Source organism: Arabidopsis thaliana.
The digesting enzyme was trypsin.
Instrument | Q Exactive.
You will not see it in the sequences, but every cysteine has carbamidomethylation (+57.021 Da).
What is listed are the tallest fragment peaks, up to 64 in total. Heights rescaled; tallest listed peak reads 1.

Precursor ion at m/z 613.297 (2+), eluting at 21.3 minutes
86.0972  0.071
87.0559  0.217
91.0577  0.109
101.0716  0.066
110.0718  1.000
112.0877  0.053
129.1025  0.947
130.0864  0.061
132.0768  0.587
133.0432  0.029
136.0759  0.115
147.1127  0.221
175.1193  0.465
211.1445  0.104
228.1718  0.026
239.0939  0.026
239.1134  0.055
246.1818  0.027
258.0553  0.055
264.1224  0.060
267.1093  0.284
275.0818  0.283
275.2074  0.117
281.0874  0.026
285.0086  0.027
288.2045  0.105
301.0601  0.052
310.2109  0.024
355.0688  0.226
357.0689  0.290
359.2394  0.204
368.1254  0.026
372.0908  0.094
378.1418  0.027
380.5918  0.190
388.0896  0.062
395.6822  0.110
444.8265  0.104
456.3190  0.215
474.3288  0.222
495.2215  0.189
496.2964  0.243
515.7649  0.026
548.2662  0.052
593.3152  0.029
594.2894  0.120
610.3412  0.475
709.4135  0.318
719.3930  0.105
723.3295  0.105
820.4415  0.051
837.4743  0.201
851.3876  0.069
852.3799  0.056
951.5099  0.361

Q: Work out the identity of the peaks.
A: y1+ at 175.1193 | y2+ at 288.2045 | y3+ at 359.2394 | y4+ at 496.2964 | y5+ at 610.3412 | y6+ at 709.4135 | y7+ at 837.4743 | y8+ at 951.5099 | b2+ at 275.0818 | y5-NH3+ at 593.3152 | y7-NH3+ at 820.4415 | b2-NH3+ at 258.0553 | b3-NH3+ at 372.0908 | a1+ at 87.0559 | immonium L/I at 86.0972 | immonium Q at 101.0716 | immonium H at 110.0718 | immonium R-NH3 at 112.0877 | immonium C(cam) at 133.0432

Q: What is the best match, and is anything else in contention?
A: NCNQVNHAIR
Estimated probability: 99%
Probable co-eluting peptide: HEEVVEQVKK [z=2] - y1+ at 147.1127 | b2+ at 267.1093 | y2+ at 275.2074 | b4+ at 495.2215 | b5+ at 594.2894 | b6+ at 723.3295 | b7+ at 851.3876